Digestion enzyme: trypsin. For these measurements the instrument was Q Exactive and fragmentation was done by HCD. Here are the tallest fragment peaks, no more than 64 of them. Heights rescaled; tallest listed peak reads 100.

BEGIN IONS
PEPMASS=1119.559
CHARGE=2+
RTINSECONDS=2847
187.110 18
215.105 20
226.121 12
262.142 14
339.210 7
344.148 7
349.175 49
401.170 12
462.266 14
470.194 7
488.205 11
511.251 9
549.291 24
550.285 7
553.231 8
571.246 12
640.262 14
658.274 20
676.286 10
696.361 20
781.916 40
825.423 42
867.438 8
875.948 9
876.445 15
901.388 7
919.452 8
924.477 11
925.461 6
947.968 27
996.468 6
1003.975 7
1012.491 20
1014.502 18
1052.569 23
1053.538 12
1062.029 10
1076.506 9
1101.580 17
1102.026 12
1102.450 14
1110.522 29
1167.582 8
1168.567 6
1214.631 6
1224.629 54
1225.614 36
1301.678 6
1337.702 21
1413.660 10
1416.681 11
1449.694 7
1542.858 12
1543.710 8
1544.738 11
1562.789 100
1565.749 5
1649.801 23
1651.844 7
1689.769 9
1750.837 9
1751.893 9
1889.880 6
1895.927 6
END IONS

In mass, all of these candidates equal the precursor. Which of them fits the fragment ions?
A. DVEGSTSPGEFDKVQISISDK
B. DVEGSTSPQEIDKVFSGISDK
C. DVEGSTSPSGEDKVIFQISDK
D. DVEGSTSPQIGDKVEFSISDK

D
b and y ions with a match: 18 for A, 18 for B, 16 for C and 26 for D.

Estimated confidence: very high, 99%
Fragment assignments: 187.110 -> a2 | 215.105 -> b2 | 226.121 -> internal PQ | 262.142 -> y2 | 344.148 -> b3 | 349.175 -> y3 | 401.170 -> b4 | 462.266 -> y4 | 470.194 -> b5-H2O | 488.205 -> b5 | 511.251 -> internal PQIGD | 549.291 -> y5 | 571.246 -> b6-H2O | 658.274 -> b7-H2O | 676.286 -> b7 | 696.361 -> y6 | 781.916 -> y14²⁺ | 825.423 -> y15²⁺ | 867.438 -> y16-NH3²⁺ | 875.948 -> y16²⁺ | 876.445 -> y16²⁺ iso1 | 901.388 -> b9 | 919.452 -> y17²⁺ | 924.477 -> y8 | 947.968 -> y18²⁺ | 996.468 -> b10-H2O | 1003.975 -> y19-NH3²⁺ | 1012.491 -> y19²⁺ | 1052.569 -> y9 | 1053.538 -> y20-NH3²⁺ | 1062.029 -> y20²⁺ | 1110.522 -> p-H2O²⁺ | 1167.582 -> y10 | 1224.629 -> y11 | 1337.702 -> y12 | 1413.660 -> b14 | 1562.789 -> y14 | 1689.769 -> b16 | 1889.880 -> b18